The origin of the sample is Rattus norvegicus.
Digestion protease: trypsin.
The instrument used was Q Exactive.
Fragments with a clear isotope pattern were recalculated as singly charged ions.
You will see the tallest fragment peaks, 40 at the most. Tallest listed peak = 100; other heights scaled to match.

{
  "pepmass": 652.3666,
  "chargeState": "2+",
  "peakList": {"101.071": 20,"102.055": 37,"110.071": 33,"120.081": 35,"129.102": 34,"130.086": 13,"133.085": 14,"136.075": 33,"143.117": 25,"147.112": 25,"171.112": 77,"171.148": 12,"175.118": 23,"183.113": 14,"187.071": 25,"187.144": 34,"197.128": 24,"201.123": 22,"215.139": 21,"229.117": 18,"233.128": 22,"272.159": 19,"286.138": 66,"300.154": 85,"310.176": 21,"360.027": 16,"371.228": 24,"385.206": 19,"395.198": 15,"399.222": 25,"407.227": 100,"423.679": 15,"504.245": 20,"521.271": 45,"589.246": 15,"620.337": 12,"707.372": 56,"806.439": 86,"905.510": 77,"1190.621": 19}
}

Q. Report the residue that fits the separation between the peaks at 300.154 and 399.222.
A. The residue matching the gap of 99.068 is valine (V), residue mass 99.068.

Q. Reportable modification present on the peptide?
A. No, none.

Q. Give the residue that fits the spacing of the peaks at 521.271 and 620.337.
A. A difference of 99.066 is observed; it matches valine (V), residue mass 99.068.

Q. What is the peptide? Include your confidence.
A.
#1 IGEVVVSVNPYK [99%]

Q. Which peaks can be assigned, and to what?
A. 102.055 imm(E) | 129.102 y1-H2O | 130.086 y1-NH3 | 136.075 imm(Y) | 143.117 a2 | 147.112 y1 | 171.112 b2 | 187.071 int(GE) | 201.123 int(EV-CO) | 229.117 int(EV) | 272.159 a3 | 286.138 int(GEV) | 300.154 b3 | 310.176 y2 | 371.228 a4 | 385.206 int(GEVV) | 399.222 b4 | 407.227 y3 | 504.245 y4-NH3 | 521.271 y4 | 620.337 y5 | 707.372 y6 | 806.439 y7 | 905.510 y8